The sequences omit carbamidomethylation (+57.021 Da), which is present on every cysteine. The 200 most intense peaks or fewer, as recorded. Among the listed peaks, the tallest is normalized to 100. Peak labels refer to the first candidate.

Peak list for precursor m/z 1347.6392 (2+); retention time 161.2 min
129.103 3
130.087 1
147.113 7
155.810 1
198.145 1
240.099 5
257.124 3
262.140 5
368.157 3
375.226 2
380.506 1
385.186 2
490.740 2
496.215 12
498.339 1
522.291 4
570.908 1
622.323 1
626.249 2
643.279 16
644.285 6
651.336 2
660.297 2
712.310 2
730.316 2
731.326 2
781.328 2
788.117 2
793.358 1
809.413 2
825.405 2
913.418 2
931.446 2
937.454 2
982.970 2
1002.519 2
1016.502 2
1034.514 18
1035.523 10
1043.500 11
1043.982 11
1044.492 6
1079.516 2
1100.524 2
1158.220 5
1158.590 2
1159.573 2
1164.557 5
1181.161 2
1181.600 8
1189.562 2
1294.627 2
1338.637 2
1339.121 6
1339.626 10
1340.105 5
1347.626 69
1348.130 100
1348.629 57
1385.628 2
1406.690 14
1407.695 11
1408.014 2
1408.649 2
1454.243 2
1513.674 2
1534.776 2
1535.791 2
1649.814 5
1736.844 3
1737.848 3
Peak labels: 129.10 [y1-H2O]; 130.09 [y1-NH3]; 147.11 [y1]; 240.10 [b2]; 257.12 [QQ internal]; 262.14 [y2]; 368.16 [b3]; 375.23 [y3]; 385.19 [QQQ internal]; 496.22 [b4]; 522.29 [y4]; 626.25 [b5-NH3]; 643.28 [b5]; 644.29 [b5 iso1]; 651.34 [y5]; 712.31 [b6-H2O]; 730.32 [b6]; 809.41 [y7]; 825.41 [y15++]; 913.42 [b8-NH3]; 937.45 [y9]; 982.97 [y18++]; 1016.50 [y10-H2O]; 1034.51 [y10]; 1035.52 [y10 iso1]; 1164.56 [y11-NH3]; 1181.60 [y11]; 1338.64 [p-H2O++]; 1339.12 [p-NH3++]; 1339.63 [p-NH3++ iso1]; 1385.63 [b12]; 1406.69 [y13]; 1407.70 [y13 iso1]; 1513.67 [b13]; 1534.78 [y14]; 1535.79 [y14 iso1]; 1649.81 [y15]
Peptide: (pyro)-QQQQFSSLDDKPQFPGASAEFIDK (confident)
Mods: cyclisation to pyroglutamate on the N-terminus | Calculated monoisotopic mass: 2693.2609 Da | Precursor error: +1.1 ppm | Matched intensity: 37% | Bond coverage: 18 of 23 | Species: Homo sapiens | Measured neutral mass: 2693.264 Da

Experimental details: Sample origin: Homo sapiens. The sample was digested using trypsin. Fragmentation mode: HCD.